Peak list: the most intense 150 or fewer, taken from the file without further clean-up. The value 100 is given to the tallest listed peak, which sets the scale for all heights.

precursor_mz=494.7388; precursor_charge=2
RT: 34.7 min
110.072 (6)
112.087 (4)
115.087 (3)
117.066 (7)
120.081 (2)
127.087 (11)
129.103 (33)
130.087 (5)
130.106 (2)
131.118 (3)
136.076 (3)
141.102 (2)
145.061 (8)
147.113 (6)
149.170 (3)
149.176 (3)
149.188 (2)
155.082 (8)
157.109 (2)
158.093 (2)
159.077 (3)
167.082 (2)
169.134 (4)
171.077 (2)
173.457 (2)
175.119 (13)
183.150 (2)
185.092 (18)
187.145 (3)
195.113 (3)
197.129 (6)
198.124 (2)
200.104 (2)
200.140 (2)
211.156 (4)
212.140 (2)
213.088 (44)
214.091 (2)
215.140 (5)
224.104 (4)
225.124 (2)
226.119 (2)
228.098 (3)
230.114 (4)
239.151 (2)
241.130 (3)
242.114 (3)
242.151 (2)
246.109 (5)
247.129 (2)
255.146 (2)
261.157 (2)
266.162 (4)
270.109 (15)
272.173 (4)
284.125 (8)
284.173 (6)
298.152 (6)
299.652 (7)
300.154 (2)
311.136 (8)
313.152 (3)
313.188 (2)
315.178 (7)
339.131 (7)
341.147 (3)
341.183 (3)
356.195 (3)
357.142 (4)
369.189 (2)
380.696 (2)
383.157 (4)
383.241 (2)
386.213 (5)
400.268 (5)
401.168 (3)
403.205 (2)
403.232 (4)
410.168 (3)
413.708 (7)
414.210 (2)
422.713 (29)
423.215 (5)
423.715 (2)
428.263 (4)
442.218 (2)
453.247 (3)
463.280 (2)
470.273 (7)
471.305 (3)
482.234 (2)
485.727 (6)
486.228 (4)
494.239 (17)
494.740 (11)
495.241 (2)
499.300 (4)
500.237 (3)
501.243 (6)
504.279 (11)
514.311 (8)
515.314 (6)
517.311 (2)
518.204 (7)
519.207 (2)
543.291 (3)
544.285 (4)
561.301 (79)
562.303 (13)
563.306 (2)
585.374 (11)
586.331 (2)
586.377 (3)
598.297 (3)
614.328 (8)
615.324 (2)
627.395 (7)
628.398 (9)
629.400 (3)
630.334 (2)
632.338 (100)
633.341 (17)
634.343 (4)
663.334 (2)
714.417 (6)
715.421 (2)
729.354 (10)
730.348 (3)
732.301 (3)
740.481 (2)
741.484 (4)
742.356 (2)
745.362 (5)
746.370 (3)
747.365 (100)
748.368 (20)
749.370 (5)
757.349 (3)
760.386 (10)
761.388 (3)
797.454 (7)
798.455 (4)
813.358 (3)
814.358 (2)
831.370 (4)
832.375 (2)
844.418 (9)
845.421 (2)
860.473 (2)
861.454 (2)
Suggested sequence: SGPN(deam)AGTRID
Confidence: near certain
Elemental formula: C39H65N13O17 | Mass error: +0.9 ppm | Matched intensity: 60% | Source protein: Pyridoxamine 5'-phosphate oxidase family protein (pdxH2, D5RCF9) | Residues: 131-140 | Order not fixed by the main ion series: S1-G2, I9-D10
Matched peaks:
112.09: imm(R-NH3)
117.07: a2
127.09: internal GP-CO
145.06: b2
155.08: internal GP
159.08: internal GT
185.09: internal PN(deam)-CO
213.09: internal PN(deam)
214.09: internal PN(deam) iso1
224.10: b3-H2O
230.11: internal AGT
242.11: b3
247.13: y2
270.11: internal GPN(deam)
284.13: internal PN(deam)A
315.18: internal GTR
339.13: b4-H2O
341.15: internal GPN(deam)A
357.14: b4
386.21: internal AGTR
403.23: y3
410.17: b5-H2O
413.71: y8-H2O++
414.21: y8-H2O++ iso1
422.71: y8++
423.22: y8++ iso1
423.72: y8++ iso2
428.26: internal GTRI
442.22: y9-H2O++
494.74: precursor++
495.24: precursor++ iso1
504.28: y4
543.29: y5-H2O
561.30: y5
562.30: y5 iso1
563.31: y5 iso2
598.30: internal PN(deam)AGTR
614.33: y6-H2O
632.34: y6
633.34: y6 iso1
634.34: y6 iso2
729.35: y7-H2O
742.36: b8
747.37: y7
748.37: y7 iso1
749.37: y7 iso2
844.42: y8
845.42: y8 iso1

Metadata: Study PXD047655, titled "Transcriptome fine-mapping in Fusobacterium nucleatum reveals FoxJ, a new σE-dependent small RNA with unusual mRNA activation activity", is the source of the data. Origin (species): Fusobacterium nucleatum subsp. nucleatum ATCC 23726. Recorded for this sample: strain: ATCC 23726; material: cells; genome: NZ_CP028109.1. The protein sample was treated with trypsin for digestion. Instrument: Orbitrap Fusion; fragmentation: HCD.